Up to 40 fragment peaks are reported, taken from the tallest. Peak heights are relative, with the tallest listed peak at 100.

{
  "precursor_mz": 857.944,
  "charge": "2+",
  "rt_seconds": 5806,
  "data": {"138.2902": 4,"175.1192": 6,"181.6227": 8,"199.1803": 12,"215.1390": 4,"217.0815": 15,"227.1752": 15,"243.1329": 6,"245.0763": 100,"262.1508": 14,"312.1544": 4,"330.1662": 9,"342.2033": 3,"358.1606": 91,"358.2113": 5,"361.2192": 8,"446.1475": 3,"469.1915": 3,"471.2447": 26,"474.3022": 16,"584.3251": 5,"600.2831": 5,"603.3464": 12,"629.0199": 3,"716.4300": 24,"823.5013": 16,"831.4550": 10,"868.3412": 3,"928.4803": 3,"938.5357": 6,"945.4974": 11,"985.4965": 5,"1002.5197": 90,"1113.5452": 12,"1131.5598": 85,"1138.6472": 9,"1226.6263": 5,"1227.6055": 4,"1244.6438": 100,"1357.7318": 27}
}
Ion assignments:
- 175.1192: y1
- 262.1508: y2
- 361.2192: y3
- 474.3022: y4
- 603.3464: y5
- 716.4300: y6
- 831.4550: y7
- 945.4974: y8
- 1002.5197: y9
- 1131.5598: y10
- 1244.6438: y11
- 1357.7318: y12
- 245.0763: b2
- 358.1606: b3
- 471.2447: b4
- 584.3251: b5
- 928.4803: y8-NH3
- 985.4965: y9-NH3
- 1113.5452: y10-H2O
- 1226.6263: y11-H2O
- 217.0815: a2
- 330.1662: a3
- 199.1803: int. II-CO
- 215.1390: int. EI-CO
- 227.1752: int. II
- 243.1329: int. EI
- 342.2033: int. ELV
Candidate sequences:
1) DEIILEGNDIELVSR | very strong
Molecular formula: C73H123N19O28
Monoisotopic mass: 1713.8785 Da
Bonds covered: 13 of 14
Precursor neutral mass: 1713.873 Da
Residues the ladder does not order: D1-E2

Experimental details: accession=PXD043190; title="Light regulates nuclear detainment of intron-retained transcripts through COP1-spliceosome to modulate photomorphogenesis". The origin of the sample is Arabidopsis thaliana. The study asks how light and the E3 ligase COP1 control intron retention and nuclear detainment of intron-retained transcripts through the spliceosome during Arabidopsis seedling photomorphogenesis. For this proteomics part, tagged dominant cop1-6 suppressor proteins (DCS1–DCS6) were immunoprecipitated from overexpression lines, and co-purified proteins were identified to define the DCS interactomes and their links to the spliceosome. Sample details: genotype: DCS2 overexpression (YFP tag); treatment: immunoprecipitation bait DCS2 (YFP tag). Enzyme used for proteolysis: trypsin. Mass spectrometer: Orbitrap Fusion. Fragmentation method: HCD.